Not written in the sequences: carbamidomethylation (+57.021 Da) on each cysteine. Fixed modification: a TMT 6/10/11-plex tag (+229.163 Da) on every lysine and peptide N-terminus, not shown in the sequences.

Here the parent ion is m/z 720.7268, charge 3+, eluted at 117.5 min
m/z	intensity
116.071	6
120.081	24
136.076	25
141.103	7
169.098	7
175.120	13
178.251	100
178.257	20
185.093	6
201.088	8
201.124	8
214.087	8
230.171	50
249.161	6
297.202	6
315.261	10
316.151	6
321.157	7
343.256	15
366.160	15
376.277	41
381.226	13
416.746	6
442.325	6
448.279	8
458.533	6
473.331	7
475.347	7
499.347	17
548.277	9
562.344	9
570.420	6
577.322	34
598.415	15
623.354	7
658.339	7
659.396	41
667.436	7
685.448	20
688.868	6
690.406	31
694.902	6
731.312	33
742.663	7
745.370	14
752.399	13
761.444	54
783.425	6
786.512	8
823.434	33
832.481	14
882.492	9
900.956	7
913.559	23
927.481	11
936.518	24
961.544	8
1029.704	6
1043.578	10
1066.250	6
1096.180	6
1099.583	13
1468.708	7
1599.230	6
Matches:
1) FAEIAAQTYLAESVVYR 0.99
Monoisotopic mass: 2159.1466 Da
Explained intensity: 38%
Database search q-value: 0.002
Protein match: Acyl-CoA dehydrogenase domain protein (Dhaf_4530, B8FWN3)
Protein positions: 305-321
Neutral mass: 2159.159 Da
Stretches of unproven order: F1-A2, Q7-T8, S13-Y16
Assigned peaks:
116.071	6	unknown
120.081	24	imm(F)
136.076	25	imm(Y)
141.103	7	unknown
169.098	7	unknown
175.120	13	y1
178.251	100	unknown
178.257	20	unknown
185.093	6	unknown
201.088	8	unknown
201.124	8	unknown
214.087	8	unknown
230.171	50	whole tag
249.161	6	unknown
297.202	6	unknown
315.261	10	unknown
316.151	6	int ESV
321.157	7	y2-NH3
343.256	15	unknown
366.160	15	unknown
376.277	41	unknown
381.226	13	unknown
416.746	6	unknown
442.325	6	unknown
448.279	8	b2
458.533	6	unknown
473.331	7	unknown
475.347	7	unknown
499.347	17	unknown
548.277	9	unknown
562.344	9	unknown
570.420	6	unknown
577.322	34	b3
598.415	15	unknown
623.354	7	y5
658.339	7	unknown
659.396	41	unknown
667.436	7	unknown
685.448	20	unknown
688.868	6	unknown
690.406	31	b4
694.902	6	unknown
731.312	33	unknown
742.663	7	unknown
745.370	14	unknown
752.399	13	y6
761.444	54	b5
783.425	6	y14-H2O++
786.512	8	unknown
823.434	33	y7
832.481	14	b6
882.492	9	unknown
900.956	7	unknown
913.559	23	unknown
927.481	11	unknown
936.518	24	y8
961.544	8	unknown
1029.704	6	unknown
1043.578	10	b8-H2O
1066.250	6	unknown
1096.180	6	unknown
1099.583	13	y9
1468.708	7	unknown
1599.230	6	unknown

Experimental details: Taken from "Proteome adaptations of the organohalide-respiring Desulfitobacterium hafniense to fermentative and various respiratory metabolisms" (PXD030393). Source species: Desulfitobacterium hafniense DCB-2. Sample details: strain: DCB-2; material: cells; extract: OFF-Gel peptide fraction; fraction: 02. Digestion: trypsin. Instrument = Orbitrap Fusion Lumos; fragmentation = HCD.